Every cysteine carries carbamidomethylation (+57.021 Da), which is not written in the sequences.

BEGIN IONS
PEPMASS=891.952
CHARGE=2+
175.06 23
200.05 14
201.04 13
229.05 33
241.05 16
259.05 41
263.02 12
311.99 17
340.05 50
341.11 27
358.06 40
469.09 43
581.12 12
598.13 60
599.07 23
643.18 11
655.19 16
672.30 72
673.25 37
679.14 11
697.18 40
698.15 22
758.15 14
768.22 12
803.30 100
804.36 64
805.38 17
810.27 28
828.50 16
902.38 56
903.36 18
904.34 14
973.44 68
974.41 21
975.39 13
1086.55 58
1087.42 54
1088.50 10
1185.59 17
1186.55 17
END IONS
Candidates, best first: {"(-17.03)-QEVEEVLAVMPSIAER": "confident, 99%"}
Mods: cyclisation to pyroglutamate on the N-terminus | Molecular formula: C77H127N19O27S | Monoisotopic mass: 1781.8870 Da | Share of listed intensity explained: 74% | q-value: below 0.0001
Annotated peaks: 175.06 is y1 | 241.05 is b2 | 311.99 is a3 | 340.05 is b3 | 358.06 is y3-NH3 | 469.09 is b4 | 581.12 is b5-NH3 | 598.13 is b5 | 599.07 is b5 isotope | 655.19 is y6-NH3 | 672.30 is y6 | 673.25 is y6 isotope | 679.14 is b6-H2O | 697.18 is b6 | 698.15 is b6 isotope | 803.30 is y7 | 804.36 is y7 isotope | 810.27 is b7 | 902.38 is y8 | 903.36 is y8 isotope | 973.44 is y9 | 974.41 is y9 isotope | 1086.55 is y10 | 1185.59 is y11

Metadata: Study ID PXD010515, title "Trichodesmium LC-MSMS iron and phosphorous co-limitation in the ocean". The sample under study is from Trichodesmium erythraeum IMS101. Experimental condition: strain: IMS101. Protease for the digest: trypsin. MS used: Orbitrap Fusion. Fragment m/z values are accurate only to about 0.5.